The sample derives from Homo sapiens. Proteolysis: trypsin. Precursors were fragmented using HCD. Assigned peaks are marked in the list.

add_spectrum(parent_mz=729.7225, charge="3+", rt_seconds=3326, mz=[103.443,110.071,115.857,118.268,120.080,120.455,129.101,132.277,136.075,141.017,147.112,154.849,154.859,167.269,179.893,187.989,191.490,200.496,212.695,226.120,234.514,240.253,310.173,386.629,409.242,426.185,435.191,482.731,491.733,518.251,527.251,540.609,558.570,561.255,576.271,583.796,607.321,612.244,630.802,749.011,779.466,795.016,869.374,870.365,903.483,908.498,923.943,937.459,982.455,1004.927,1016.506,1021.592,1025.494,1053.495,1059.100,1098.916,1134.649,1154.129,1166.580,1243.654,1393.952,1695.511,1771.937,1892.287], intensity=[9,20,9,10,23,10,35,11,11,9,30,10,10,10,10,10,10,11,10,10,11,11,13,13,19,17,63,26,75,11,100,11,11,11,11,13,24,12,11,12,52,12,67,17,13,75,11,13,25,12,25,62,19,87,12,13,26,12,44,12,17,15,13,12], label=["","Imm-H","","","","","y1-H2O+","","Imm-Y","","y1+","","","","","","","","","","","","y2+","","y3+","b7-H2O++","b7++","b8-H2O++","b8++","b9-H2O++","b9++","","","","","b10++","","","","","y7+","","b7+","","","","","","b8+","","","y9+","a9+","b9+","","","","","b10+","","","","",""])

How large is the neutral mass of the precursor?
The calculation (m/z − 1.00728) × 3 returns 2186.146 Da.

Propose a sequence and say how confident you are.
(+42.01)-THRTDSEIALLEGLTVVYK
Certainty: secure
Other candidates: none